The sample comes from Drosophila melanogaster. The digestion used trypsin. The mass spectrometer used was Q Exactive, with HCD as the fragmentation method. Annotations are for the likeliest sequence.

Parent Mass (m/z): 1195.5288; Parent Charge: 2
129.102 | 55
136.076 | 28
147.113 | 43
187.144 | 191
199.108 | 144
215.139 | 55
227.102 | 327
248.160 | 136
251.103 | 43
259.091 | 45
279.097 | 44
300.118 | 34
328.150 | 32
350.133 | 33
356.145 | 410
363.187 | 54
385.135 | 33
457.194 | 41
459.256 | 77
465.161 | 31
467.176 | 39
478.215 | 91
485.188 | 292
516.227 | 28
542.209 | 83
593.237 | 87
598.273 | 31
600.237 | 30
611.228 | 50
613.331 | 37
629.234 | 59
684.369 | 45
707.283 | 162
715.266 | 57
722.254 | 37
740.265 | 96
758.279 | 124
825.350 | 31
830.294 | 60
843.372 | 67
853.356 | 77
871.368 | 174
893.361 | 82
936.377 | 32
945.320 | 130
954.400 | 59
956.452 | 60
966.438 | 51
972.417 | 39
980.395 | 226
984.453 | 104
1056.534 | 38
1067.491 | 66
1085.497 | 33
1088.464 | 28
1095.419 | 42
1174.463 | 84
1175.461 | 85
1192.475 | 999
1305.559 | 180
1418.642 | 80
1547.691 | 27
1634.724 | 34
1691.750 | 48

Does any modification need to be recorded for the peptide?
Modifications to report: none.

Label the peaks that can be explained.
- 147.113: y1 +K
- 248.160: y2 +T
- 363.187: y3 +D
- 478.215: y4 +D
- 593.237: y5 +D
- 707.283: y6 +N
- 893.361: y7 +W
- 980.395: y8 +S
- 1095.419: y9 +D
- 1192.475: y10 +P
- 1305.559: y11 +L
- 1418.642: y12 +L
- 1547.691: y13 +E
- 1634.724: y14 +S
- 1691.750: y15 +G
- 1088.464: y19²⁺
- 215.139: b2 +TL
- 843.372: b8
- 972.417: b9 +E
- 1085.497: b10 +L
- 129.102: y1-H2O
- 1174.463: y10-H2O
- 954.400: b9-H2O
- 1067.491: b10-H2O
- 187.144: a2
- 199.108: internal-PE-CO
- 227.102: internal-PE
- 259.091: internal-EE
- 300.118: internal-PDS
- 356.145: internal-PEE
- 485.188: internal-PEEE
- 542.209: internal-PEEEG
- 600.237: internal-PDSWN
- 715.266: internal-PDSWND
- 1175.461: y10-H2O M+1

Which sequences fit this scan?
TLPEEEGSELLPDSWNDDDTK [confident]

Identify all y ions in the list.
y1, y2, y3, y4, y5, y6, y7, y8, y9, y10, y11, y12, y13, y14, y15 and y19.

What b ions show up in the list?
b2, b8, b9 and b10.

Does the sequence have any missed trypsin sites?
No site was missed.

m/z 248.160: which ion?
The annotation at m/z 248.160 is y2, which stands for the last 2 residues (TK), charge 1+.